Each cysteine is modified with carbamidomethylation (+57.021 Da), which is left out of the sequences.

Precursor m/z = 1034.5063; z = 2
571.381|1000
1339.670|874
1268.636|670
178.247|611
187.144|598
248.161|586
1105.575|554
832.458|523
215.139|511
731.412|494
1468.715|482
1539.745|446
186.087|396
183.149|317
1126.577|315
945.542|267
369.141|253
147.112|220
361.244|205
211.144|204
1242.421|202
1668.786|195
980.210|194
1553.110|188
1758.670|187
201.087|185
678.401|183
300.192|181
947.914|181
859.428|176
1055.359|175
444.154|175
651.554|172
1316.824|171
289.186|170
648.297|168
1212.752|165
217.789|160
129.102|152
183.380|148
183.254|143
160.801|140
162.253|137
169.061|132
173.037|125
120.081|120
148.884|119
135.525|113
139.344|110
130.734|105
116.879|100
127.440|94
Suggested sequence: TLGQEAEAYCLTCPLITK - 0.99
Modifications: only the fixed ones
Chemical formula: C89H146N22O30S2
Calculated monoisotopic mass: 2067.0017 Da
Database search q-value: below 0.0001
Precursor neutral mass: 2066.998 Da
Peak annotations:
147.112 → y1
248.161 → y2
361.244 → y3
571.381 → y5
731.412 → y6
832.458 → y7
945.542 → y8
1105.575 → y9
1268.636 → y10
1339.670 → y11
1468.715 → y12
1539.745 → y13
1668.786 → y14
215.139 → b2
129.102 → y1-H2O
187.144 → a2
183.149 → PL-CO internal
186.087 → GQ internal
201.087 → EA internal
211.144 → PL internal

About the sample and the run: organism=Prevotella intermedia ATCC 25611 = DSM 20706. Sample conditions: strain: ATCC 25611. The proteins underwent trypsin digestion. Data were collected on Orbitrap Fusion Lumos.